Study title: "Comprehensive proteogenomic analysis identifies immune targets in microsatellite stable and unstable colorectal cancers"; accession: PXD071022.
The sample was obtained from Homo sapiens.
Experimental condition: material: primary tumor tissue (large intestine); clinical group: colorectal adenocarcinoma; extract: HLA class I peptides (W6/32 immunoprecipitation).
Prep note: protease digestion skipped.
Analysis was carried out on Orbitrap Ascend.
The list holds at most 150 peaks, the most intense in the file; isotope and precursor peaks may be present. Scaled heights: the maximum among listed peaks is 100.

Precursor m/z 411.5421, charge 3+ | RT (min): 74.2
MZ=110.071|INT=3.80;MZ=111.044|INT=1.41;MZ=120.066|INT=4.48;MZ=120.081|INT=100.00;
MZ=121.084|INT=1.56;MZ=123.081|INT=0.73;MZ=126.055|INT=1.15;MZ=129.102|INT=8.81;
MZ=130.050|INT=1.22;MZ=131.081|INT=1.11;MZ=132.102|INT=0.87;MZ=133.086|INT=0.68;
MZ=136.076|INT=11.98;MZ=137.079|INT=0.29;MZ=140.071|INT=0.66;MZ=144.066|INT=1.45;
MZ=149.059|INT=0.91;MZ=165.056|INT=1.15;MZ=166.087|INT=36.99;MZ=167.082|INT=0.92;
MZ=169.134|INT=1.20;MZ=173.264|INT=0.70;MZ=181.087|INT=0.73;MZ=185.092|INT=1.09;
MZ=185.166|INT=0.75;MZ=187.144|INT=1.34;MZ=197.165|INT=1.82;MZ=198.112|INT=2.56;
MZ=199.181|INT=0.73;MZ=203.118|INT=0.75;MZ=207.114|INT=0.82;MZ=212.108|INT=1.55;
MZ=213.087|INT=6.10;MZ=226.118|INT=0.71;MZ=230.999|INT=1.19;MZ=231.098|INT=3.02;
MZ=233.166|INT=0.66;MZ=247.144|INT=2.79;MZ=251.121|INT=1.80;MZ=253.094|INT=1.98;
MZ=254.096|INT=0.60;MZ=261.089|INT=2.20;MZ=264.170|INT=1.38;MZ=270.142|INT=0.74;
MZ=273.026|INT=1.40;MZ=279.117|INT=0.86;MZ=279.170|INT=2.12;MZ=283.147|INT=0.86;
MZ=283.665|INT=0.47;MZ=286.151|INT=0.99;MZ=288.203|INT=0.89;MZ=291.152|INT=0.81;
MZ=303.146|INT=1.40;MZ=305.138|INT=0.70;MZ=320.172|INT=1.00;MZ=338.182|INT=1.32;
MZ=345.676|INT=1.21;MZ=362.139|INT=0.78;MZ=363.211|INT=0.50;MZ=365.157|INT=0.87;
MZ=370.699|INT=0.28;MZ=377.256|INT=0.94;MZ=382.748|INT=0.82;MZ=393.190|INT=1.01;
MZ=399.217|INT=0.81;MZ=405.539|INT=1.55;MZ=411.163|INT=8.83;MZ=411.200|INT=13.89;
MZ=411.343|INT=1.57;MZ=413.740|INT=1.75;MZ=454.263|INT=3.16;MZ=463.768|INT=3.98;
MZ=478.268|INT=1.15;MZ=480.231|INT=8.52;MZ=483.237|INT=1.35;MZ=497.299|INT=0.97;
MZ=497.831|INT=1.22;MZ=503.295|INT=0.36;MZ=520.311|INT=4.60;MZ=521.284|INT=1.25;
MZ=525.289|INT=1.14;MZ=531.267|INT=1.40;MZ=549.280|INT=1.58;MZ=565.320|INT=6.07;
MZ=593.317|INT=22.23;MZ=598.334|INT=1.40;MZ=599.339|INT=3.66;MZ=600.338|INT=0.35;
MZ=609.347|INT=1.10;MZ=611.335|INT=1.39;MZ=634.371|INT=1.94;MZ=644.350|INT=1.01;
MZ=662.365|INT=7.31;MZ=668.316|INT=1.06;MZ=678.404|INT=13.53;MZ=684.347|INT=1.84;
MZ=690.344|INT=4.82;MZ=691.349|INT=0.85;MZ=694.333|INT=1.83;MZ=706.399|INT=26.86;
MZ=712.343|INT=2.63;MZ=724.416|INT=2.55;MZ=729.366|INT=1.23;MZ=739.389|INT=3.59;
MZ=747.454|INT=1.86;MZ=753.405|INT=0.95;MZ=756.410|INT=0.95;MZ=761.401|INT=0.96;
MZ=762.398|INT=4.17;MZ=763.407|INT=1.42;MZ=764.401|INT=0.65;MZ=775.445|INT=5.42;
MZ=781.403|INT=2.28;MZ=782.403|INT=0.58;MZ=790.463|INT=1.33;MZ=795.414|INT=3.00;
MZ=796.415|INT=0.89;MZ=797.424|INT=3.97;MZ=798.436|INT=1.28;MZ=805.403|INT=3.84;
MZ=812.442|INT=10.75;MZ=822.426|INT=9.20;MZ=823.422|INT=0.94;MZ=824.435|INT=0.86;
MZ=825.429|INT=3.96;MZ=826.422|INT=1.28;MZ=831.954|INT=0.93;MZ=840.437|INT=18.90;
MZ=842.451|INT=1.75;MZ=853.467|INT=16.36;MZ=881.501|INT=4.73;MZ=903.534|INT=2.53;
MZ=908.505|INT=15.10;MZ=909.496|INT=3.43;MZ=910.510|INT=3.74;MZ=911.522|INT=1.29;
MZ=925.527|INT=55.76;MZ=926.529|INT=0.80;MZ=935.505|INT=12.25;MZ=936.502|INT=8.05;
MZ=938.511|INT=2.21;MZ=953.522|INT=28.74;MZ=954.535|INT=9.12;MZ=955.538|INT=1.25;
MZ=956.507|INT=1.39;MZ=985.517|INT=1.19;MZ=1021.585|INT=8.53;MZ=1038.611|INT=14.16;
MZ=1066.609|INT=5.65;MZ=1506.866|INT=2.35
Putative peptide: REHGLIFMET - confident, 99%
Mods: none
Formula: C54H85N15O16S
Calculated monoisotopic mass: 1231.6019 Da
Share of listed intensity explained: 31%
Measured neutral mass: 1231.604 Da
Order taken from the database: R1-E2, M8-E9
Interpreted peaks: H immonium at 110.071, y1 at 120.066, F immonium at 120.081, F immonium 13C at 121.084, b3(2+) at 212.108, y2-H2O at 231.098, b2 at 286.151, y3-H2O at 362.139, parent-H2O(3+) at 405.539, b4 at 480.231, a5 at 565.320, b5 at 593.317, a6 at 678.404, b6 at 706.399, b7 at 853.467
Probable second peptide in the scan: KYYRQTLLF/3 at m/z 411.23, with y1 at 166.087, y2 at 279.170, b5 at 739.389, b6 at 840.437, b7 at 953.522, b8 at 1066.609